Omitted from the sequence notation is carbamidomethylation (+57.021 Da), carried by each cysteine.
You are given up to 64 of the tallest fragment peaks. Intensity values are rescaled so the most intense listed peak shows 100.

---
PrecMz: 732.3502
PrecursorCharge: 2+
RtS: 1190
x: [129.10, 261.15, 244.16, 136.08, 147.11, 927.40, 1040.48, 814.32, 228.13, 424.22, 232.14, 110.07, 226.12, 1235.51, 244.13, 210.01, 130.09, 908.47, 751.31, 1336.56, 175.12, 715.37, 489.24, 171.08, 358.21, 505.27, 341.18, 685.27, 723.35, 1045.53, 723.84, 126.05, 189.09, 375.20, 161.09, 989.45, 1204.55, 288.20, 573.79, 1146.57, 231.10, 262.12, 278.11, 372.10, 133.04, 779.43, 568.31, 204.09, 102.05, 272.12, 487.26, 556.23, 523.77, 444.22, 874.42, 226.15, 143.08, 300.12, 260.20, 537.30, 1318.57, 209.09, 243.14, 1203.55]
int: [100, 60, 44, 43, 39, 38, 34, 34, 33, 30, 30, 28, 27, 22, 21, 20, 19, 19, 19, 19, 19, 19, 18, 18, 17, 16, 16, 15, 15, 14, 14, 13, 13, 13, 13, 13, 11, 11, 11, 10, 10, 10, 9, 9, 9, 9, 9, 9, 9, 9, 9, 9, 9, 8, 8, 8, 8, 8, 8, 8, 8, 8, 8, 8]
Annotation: 102.05 [immonium E], 110.07 [immonium H], 129.10 [y1-H2O], 130.09 [y1-NH3], 136.08 [immonium Y], 147.11 [y1], 161.09 [a2], 171.08 [b2-H2O], 189.09 [b2], 231.10 [int. TE], 243.14 [y2-H2O], 244.13 [y2-NH3], 261.15 [y2], 278.11 [int. YN], 300.12 [b3-H2O], 424.22 [y3], 537.30 [y4], 556.23 [b5], 573.79 [y9²⁺], 685.27 [b6], 723.35 [prec-H2O²⁺], 723.84 [prec-NH3²⁺], 779.43 [y6], 814.32 [b7], 908.47 [y7], 927.40 [b8], 1040.48 [b9], 1045.53 [y8], 1146.57 [y9], 1203.55 [b10], 1204.55 [b10 13C]
Top candidate: STETHEELLYNK (0.99)
Elemental formula: C63H98N16O24
Calculated mass: 1462.6940 Da
Precursor mass error: -5.6 ppm
Matched intensity: 58%
Cleavages seen: 10 of 11
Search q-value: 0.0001
Specificity: one end was not made by the enzyme
Order not shown by the fragments: S1-T2

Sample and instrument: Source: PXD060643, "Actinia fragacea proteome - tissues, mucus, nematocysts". The sample derives from Actinia fragacea. Enzyme used for proteolysis: trypsin. Run on Q Exactive HF, fragmented with HCD.